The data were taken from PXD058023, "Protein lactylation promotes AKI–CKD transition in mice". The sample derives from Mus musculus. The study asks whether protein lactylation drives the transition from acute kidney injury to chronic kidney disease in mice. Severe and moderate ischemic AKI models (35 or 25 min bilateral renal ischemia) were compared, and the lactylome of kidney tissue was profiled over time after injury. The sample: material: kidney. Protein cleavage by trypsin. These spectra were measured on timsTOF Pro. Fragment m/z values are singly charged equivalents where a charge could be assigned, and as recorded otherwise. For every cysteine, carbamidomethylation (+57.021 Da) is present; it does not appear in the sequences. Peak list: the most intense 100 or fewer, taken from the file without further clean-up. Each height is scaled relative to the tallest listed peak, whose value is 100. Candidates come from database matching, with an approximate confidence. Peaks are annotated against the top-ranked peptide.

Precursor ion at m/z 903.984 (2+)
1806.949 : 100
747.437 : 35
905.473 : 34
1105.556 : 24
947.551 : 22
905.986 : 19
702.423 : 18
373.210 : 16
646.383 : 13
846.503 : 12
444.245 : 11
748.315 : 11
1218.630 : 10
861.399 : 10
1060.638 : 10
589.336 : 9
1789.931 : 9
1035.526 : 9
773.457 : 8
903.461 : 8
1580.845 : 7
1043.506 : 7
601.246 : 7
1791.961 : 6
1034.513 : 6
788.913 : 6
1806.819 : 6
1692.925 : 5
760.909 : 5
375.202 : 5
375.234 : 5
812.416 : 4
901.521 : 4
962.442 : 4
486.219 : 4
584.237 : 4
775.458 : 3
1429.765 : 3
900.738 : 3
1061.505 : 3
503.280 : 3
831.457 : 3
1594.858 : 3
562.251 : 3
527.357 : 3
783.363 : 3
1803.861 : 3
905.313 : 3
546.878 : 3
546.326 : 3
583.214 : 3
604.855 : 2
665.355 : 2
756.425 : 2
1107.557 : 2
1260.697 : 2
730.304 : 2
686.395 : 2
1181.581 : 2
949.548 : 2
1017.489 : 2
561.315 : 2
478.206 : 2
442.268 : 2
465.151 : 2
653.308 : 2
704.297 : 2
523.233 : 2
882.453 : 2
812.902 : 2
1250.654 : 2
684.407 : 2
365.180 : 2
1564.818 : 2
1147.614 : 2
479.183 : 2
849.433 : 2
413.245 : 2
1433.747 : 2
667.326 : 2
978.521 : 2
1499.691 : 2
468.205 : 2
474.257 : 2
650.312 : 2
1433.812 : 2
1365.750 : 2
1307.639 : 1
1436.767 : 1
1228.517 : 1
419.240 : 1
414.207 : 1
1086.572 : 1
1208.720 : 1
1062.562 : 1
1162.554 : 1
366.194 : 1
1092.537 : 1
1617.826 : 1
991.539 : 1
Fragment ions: 1105.556 = y10 | 702.423 = b5 | 373.210 = y3 | 444.245 = y4 | 1218.630 = y11 | 589.336 = b4 | 773.457 = b6 | 1034.513 = y9 | 1692.925 = y14 | 375.202 = b3 | 901.521 = b7 | 546.326 = internal-FK[hydroxyisobutyryl]LA | 756.425 = b6-NH3 | 1017.489 = y9-NH3 | 1250.654 = b10 | 684.407 = b5-H2O | 849.433 = y7
Proposed sequence: NIFK[hydroxyisobutyryl]LAQGEYIAPEK
Certainty: fairly confident, 90%
Modified residues: hydroxyisobutyrylation on K4; Chemical formula: C84H131N19O25; Monoisotopic mass: 1805.9564 Da; Intensity explained: 21%; Bond coverage: 10 of 14; Source protein: Long-chain-fatty-acid--CoA ligase 5 (Acsl5, Q8JZR0); Species: Mus musculus; Precursor neutral mass: 1805.953 Da